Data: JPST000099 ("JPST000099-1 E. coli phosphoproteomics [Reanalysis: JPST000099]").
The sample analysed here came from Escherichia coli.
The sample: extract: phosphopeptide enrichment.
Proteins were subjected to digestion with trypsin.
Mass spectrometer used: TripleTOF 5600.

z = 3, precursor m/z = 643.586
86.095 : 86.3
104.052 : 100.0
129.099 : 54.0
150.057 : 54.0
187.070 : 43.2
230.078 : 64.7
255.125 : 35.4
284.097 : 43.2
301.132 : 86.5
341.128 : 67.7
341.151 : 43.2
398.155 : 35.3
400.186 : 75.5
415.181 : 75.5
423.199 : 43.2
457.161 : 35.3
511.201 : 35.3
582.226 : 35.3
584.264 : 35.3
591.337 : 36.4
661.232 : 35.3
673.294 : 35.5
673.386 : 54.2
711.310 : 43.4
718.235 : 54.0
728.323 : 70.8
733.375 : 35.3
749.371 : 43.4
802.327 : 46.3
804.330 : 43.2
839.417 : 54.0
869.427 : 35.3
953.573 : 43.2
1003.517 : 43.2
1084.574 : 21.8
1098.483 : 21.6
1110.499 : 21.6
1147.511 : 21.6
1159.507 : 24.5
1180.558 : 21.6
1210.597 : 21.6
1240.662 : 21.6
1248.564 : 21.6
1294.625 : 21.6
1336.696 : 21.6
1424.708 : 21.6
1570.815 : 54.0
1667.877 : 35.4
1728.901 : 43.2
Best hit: NDAADLGAAGGMGGMGGMGGMM
Estimated probability: 60%
Next best: none close
Fragment ions: {"86.095": "L/I immonium", "104.052": "M immonium", "150.057": "y1", "230.078": "b2", "728.323": "b8"}